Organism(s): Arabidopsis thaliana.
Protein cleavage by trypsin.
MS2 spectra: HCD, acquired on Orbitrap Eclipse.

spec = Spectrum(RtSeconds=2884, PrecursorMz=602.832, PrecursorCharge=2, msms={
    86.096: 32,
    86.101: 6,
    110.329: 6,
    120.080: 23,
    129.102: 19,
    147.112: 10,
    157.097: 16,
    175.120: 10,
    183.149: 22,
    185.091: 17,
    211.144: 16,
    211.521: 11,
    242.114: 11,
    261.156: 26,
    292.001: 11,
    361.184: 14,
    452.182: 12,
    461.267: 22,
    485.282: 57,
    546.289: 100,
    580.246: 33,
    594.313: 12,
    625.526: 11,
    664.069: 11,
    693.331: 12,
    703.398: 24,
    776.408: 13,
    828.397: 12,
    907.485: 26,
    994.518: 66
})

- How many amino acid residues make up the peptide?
  11 residues.

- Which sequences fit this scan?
  LPSGFLETVNK
Posterior probability: 99%

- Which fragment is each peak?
  86.10: imm L/I, 120.08: imm F, 129.10: y1-H2O, 147.11: y1, 157.10: internal PS-CO, 183.15: a2, 185.09: internal PS, 211.14: b2, 242.11: internal PSG, 261.16: y2, 461.27: y4, 546.29: y10(2+), 594.31: precursor-NH3(2+), 703.40: y6, 907.49: y8, 994.52: y9

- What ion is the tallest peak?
  m/z 546.289, ion y10(2+), the last 10 residues (PSGFLETVNK), charge 2+.

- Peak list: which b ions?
  b2.

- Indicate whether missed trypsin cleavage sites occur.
  The peptide contains none.

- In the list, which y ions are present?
  y1, y2, y4, y6, y8, y9 and y10.